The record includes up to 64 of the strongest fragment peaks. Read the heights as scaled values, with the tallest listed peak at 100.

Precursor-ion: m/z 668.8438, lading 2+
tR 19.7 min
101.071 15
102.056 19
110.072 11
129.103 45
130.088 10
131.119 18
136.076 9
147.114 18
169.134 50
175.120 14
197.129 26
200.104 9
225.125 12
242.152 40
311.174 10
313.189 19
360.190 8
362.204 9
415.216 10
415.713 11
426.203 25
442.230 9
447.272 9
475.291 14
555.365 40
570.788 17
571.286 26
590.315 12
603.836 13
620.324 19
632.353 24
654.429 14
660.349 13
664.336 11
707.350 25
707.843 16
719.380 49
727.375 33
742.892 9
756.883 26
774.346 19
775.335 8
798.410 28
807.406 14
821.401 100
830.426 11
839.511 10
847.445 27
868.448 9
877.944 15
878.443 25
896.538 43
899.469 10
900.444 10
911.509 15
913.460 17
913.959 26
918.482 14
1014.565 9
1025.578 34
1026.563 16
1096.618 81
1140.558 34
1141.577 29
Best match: PVNDLAHDLGSAK
Posterior probability: 90%
Next best: none
Modified residues: none | Chemical formula: C57H93N17O20 | Monoisotopic mass: 1335.6783 Da | Source protein: Pyruvate ferredoxin/flavodoxin oxidoreductase protein (DEACI_0623, A0A8S0XV34) | Observed mass: 1335.673 Da | Termini: one end was not made by the enzyme
Assigned peaks:
- 147.114: y(1)
- 362.204: y(4)
- 475.291: y(5)
- 590.315: y(6)
- 727.375: y(7)
- 798.410: y(8)
- 911.509: y(9)
- 1140.558: y(11)
- 570.788: y(11)^2
- 620.324: y(12)^2
- 197.129: b(2)
- 311.174: b(3)
- 426.203: b(4)
- 129.103: y(1)-18
- 130.088: y(1)-17
- 169.134: a(2)
- 442.230: int VNDL
- 110.072: immonium H

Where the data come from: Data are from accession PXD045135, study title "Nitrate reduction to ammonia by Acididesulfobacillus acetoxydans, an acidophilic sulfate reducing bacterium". Species: Acididesulfobacillus acetoxydans. Conditions of this sample: strain: DSM 29876; material: cells; medium: anoxic basal medium with glycerol and yeast extract; time: mid-exponential phase; treatment: sulfate as electron acceptor (20 mM sulfate). Digestion enzyme: trypsin. The mass spectrometer used was Orbitrap Exploris 480, with HCD as the fragmentation method.